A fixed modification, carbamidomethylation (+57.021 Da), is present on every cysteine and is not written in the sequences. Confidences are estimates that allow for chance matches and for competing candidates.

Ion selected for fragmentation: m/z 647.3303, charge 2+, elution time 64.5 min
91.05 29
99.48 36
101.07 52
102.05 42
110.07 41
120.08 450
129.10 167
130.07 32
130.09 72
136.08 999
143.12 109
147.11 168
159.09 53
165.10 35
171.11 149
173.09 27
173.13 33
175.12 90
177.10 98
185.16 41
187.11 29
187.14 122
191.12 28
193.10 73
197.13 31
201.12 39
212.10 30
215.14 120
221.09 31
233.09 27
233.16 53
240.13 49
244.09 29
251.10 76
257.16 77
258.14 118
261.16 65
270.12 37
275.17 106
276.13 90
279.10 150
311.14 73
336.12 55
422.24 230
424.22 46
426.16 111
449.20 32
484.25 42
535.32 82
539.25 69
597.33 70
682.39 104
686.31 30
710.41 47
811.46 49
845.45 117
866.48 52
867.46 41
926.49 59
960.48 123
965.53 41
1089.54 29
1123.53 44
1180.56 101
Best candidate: LGYDYFLFQK
Match probability: 99%
Modifications: none; Theoretical neutral mass: 1292.6441 Da; Precursor error: +1.5 ppm; Share of listed intensity explained: 73%; Bonds covered: 9 of 9; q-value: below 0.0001; Source protein: Uncharacterized protein (PTTT1_LOCUS9829, A0A8J9S1Z0); Residues: 104-113; Taxon: Phaeodactylum tricornutum; Neutral mass: 1292.646 Da; Residues the ladder does not order: none
Fragment assignments: imm(Q) 101.07; imm(F) 120.08; y1-H2O 129.10; y1-NH3 130.09; imm(Y) 136.08; a2 143.12; y1 147.11; b2 171.11; internal GY-CO 193.10; internal GY 221.09; internal FL-CO 233.16; internal YD-CO 251.10; y2-H2O 257.16; y2-NH3 258.14; internal FL 261.16; y2 275.17; internal FQ 276.13; internal YD 279.10; internal YF 311.14; internal GYD 336.12; y3 422.24; internal YFL 424.22; internal DYF 426.16; b4 449.20; y4 535.32; internal DYFL 539.25; y5 682.39; y6 845.45; y7 960.48; y8 1123.53; y9 1180.56

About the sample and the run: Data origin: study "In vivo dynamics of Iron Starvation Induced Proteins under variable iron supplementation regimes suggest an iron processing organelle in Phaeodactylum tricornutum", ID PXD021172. Origin (species): Phaeodactylum tricornutum. Conditions of this sample: material: cells. Digested with trypsin. Data acquired on Q Exactive Plus.